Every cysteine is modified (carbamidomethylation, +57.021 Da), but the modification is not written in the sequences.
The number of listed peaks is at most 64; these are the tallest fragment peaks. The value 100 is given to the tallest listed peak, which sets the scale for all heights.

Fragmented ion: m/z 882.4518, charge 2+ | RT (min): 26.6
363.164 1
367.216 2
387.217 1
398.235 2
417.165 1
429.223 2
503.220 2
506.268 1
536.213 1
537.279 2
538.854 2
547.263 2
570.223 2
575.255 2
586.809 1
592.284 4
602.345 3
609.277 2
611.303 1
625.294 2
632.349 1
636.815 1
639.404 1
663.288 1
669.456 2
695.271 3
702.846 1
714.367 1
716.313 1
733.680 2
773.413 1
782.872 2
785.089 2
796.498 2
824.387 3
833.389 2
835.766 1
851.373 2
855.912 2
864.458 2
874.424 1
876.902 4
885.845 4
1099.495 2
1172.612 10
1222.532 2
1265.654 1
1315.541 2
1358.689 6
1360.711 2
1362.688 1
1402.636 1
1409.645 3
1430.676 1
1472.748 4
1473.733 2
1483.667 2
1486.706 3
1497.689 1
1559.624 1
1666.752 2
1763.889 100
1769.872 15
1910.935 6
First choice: YKNWPESVYFFKR (0.90)
Molecular formula: C87H118N20O20 | Explained intensity: 49% | Bond coverage: 2 of 12 | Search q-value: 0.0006 | Taxon: Homo sapiens
Peak identities: 1763.889 = p, 1172.612 = y9, 1358.689 = y10, 592.284 = b4, 586.809 = y9²⁺

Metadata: Sample: Homo sapiens. Cleavage enzyme: trypsin. Analysis was carried out on maXis.